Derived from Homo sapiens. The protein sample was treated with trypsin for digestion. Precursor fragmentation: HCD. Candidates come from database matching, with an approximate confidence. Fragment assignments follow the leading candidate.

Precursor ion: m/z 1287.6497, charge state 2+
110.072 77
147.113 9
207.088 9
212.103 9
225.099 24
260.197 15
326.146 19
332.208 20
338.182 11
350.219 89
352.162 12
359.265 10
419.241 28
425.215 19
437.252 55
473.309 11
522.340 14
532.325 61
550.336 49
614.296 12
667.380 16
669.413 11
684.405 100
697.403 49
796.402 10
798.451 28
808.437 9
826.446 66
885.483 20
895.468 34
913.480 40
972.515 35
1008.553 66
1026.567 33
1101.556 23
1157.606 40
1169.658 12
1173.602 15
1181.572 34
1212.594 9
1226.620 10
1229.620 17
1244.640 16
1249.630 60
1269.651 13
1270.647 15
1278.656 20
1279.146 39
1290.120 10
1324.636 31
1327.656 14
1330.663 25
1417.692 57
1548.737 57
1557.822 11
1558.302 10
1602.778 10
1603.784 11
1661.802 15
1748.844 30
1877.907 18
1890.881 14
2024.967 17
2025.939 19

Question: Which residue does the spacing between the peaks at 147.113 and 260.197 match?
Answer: The gap equals 113.084 and corresponds to leucine or isoleucine (L/I), which has a residue mass of 113.084.

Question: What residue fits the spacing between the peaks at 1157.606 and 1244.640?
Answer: The gap amounts to 87.034; the matching residue is serine (S) at residue mass 87.032.

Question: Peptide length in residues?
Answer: Number of residues: 23.

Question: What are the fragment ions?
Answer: 147.113 y_1; 260.197 y_2; 359.265 y_3; 473.309 y_4; 684.405 y_6; 798.451 y_7; 885.483 y_8; 972.515 y_9; 1101.556 y_10; 1229.620 y_11; 1330.663 y_12; 1417.692 y_13; 1548.737 y_14; 1661.802 y_15; 1748.844 y_16; 1877.907 y_17; 2024.967 y_18; 1181.572 y_21(2+); 350.219 b_3; 437.252 b_4; 550.336 b_5; 697.403 b_6; 826.446 b_7; 913.480 b_8; 1026.567 b_9; 1157.606 b_10; 1244.640 b_11; 1602.778 b_14; 1890.881 b_17; 667.380 y_6-NH3; 1212.594 y_11-NH3; 332.208 b_3-H2O; 419.241 b_4-H2O; 532.325 b_5-H2O; 808.437 b_7-H2O; 895.468 b_8-H2O; 1008.553 b_9-H2O; 1226.620 b_11-H2O; 1327.656 b_12-H2O; 522.340 a_5; 669.413 a_6; 1278.656 parent-H2O(2+); 1279.146 parent-NH3(2+); 207.088 internal HS-H2O; 212.103 internal NP; 225.099 internal HS; 326.146 internal NPN; 338.182 internal HSL; 425.215 internal PNNV; 110.072 imm. H; 1603.784 b_14 M+1

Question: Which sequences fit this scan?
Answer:
1) LVHSLFESIMSTQESSNPNNVLK [0.99]

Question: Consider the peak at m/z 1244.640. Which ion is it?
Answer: The peak at m/z 1244.640 comes from b_11, that is, the first 11 residues (LVHSLFESIMS), charge 1+.

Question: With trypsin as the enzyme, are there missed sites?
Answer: None present.

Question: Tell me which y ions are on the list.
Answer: y1, y2, y3, y4, y6, y7, y8, y9, y10, y11, y12, y13, y14, y15, y16, y17, y18 and y21.

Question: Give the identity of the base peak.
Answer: The peak at m/z 684.405 is assigned to y_6, which represents the last 6 residues (PNNVLK), charge 1+.